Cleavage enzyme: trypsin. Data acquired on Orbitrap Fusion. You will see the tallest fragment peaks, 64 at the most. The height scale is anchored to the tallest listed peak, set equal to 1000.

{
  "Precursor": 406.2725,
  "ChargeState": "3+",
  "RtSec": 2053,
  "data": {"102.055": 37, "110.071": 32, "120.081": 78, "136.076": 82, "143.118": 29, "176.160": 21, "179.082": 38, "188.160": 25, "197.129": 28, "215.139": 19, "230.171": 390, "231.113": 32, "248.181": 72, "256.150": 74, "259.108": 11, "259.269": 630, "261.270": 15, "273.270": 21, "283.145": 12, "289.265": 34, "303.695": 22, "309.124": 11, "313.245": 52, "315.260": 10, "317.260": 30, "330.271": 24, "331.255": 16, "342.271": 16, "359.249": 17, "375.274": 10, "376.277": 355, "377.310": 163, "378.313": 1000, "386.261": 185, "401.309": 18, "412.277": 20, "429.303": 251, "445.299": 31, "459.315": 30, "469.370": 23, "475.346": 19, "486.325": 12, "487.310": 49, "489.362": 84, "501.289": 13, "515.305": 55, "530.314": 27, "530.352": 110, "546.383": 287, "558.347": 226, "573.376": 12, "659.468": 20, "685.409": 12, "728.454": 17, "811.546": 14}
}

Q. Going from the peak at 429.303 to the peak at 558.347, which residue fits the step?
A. The interval measures 129.044 and matches glutamate (E), residue mass 129.043.

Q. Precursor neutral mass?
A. 1215.796 Da = 3 × (m/z − 1.00728).

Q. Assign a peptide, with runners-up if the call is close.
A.
1) AK(tmt)ELGLK(tmt): firm

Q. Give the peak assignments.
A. 102.06 [immonium E] | 230.17 [tag ion] | 359.25 [y1-NH3] | 376.28 [y1] | 401.31 [a2] | 412.28 [b2-NH3] | 429.30 [b2] | 489.36 [y2] | 530.35 [a3] | 546.38 [y3] | 558.35 [b3] | 659.47 [y4] | 728.45 [b5]

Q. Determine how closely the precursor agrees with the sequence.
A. Since the calculated m/z is 406.2725, the error works out to 0.0 ppm.

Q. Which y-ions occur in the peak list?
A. y1, y2, y3 and y4.